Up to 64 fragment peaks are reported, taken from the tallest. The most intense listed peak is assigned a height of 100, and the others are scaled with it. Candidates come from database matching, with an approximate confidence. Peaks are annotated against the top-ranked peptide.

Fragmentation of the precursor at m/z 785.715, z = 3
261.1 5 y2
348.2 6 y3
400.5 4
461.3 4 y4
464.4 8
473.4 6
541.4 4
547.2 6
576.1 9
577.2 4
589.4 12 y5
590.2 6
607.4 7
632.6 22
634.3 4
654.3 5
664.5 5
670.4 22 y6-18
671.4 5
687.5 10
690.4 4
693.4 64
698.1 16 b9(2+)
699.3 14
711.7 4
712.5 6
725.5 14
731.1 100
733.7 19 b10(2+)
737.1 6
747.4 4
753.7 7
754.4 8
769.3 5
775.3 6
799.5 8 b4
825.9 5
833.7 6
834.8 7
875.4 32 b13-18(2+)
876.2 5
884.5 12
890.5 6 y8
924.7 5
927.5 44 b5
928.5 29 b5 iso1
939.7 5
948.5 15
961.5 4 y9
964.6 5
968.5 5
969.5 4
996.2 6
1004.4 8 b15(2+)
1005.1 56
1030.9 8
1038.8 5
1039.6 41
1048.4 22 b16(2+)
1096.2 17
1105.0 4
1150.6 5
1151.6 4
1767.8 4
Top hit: [+229.1629]-YDYQQPQNQADSVQLSLE, probability 0.90
Mods: a TMT 6/10/11-plex tag on the N-terminus
Share of listed intensity explained: 29%
From protein: Small integral membrane protein 19 (SMIM19, Q96E16)
Taxon: Homo sapiens
Measured neutral mass: 2354.123 Da
Stretches of unproven order: Y1-Q4, P6-Q9, D11-V13, L17-E18

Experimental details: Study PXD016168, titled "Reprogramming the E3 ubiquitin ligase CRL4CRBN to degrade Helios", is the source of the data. The biological source of the sample is Homo sapiens. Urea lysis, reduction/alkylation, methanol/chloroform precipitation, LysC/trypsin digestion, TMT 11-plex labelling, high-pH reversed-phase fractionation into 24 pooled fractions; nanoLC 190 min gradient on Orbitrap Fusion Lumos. Sample conditions: run type: fraction series; strain: Jurkat; material: cells; health: T-cell acute lymphoblastic leukemia cell line; time: 4 hours; tmt channels: vehicle (DMSO) x3, ALV1 1 µM, ALV2 1 µM; fraction: 22. The enzyme used for digestion was trypsin. Acquisition: CID on Orbitrap Fusion Lumos. Low-resolution MS/MS; allow 0.5 m/z on fragment masses.